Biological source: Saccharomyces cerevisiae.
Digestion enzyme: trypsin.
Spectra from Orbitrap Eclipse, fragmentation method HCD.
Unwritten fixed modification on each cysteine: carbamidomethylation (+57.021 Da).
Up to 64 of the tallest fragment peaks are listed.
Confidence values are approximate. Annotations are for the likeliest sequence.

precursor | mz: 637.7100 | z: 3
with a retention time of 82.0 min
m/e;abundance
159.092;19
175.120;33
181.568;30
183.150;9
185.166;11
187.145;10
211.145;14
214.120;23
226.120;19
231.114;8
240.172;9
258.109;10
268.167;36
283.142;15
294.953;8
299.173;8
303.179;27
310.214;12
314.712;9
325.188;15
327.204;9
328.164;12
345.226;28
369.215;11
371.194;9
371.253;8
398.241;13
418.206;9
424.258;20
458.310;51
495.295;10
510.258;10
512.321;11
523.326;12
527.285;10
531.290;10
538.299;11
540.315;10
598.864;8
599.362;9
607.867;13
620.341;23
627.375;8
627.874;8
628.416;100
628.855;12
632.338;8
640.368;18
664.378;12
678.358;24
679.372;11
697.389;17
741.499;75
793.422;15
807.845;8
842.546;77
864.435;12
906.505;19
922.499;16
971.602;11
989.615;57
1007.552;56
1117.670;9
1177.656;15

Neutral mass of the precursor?
That works out to 1910.108 Da: (m/z − 1.00728) × 3.

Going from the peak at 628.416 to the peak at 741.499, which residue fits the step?
The separation is 113.083, consistent with leucine or isoleucine (L/I) at residue mass 113.084.

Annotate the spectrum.
175.120 y1 +R
345.226 y2 +K[Acetyl]
458.310 y3 +L
628.416 y4 +K[Acetyl]
314.712 y4++
741.499 y5 +L
371.253 y5++
842.546 y6 +T
989.615 y7 +F
1117.670 y8 +Q
607.867 y9++ +P
398.241 b4
527.285 b5 +E
640.368 b6 +L
697.389 b7 +G
922.499 b9 +PQ
971.602 y7-H2O
598.864 y9-H2O++
627.375 y10-H2O++
510.258 b5-NH3
679.372 b7-H2O
226.120 int. PQ
258.109 int. QE
268.167 int. LGP
283.142 int. GPQ
299.173 int. GLQ
371.194 int. LQE
599.362 y9-H2O++ M+1
627.874 y10-H2O++ M+1

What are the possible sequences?
VGLQELGPQFTLK[Acetyl]LK[Acetyl]R [probable]

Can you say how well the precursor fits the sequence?
Since the calculated m/z is 637.7069, the error works out to +4.8 ppm.

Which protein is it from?
Ribosome production factor 1 (RPF1, P38805), residues 254 to 269.

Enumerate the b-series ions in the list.
b4, b5, b6, b7 and b9.

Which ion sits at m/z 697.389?
The ion observed at m/z 697.389 is b7. It represents the first 7 residues (VGLQELG), charge 1+.